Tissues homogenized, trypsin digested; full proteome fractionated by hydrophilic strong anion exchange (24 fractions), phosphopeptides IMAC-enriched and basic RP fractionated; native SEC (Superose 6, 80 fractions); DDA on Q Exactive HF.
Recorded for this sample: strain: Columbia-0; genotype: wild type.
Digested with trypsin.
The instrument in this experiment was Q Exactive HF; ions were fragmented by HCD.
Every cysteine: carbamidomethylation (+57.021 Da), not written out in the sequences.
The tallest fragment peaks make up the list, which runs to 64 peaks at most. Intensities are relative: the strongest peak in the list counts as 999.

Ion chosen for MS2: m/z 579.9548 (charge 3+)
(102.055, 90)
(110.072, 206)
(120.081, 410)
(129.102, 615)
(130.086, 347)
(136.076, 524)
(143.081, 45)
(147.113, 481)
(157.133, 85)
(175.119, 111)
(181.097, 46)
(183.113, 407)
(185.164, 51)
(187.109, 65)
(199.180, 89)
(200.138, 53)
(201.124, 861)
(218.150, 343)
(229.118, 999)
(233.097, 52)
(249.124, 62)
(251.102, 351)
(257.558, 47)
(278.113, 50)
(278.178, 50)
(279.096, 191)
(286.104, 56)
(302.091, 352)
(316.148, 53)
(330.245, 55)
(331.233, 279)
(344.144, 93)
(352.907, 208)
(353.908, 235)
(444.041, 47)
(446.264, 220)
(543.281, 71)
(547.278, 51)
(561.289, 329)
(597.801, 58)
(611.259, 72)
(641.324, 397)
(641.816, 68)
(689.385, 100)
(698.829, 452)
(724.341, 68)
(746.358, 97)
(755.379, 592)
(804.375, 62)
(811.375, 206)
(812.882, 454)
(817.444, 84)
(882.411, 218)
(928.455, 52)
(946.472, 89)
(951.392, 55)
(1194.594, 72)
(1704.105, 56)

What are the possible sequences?
LDLDSTFEQKN(+0.98)DIAK
Assignment confidence: 0.99
Other possibilities: n/a

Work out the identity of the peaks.
b2	229.118
a2	201.124
y1-H2O	129.102
y13²⁺	755.379
y1	147.113
y14²⁺	812.882
y12²⁺	698.829
imm. F	120.081
y11²⁺	641.324
y1-NH3	130.086
y2	218.150
y5	561.289
y3	331.233
y4	446.264
y6	689.385
y13-H2O²⁺	746.358
internal DLD	344.144
imm. E	102.055
y8	946.472
y7	817.444
y10	1194.594
y5-H2O	543.281
internal TF	249.124
y14-NH3²⁺	804.375
y10²⁺	597.801
internal LDS	316.148
y2-H2O	200.138
y9²⁺	547.278

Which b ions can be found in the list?
b2.

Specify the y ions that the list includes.
y1, y2, y3, y4, y5, y6, y7, y8, y9, y10, y11, y12, y13 and y14.

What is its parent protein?
Hypersensitive-induced response protein 2 (HIR2, Q9CAR7), residues 112 to 126.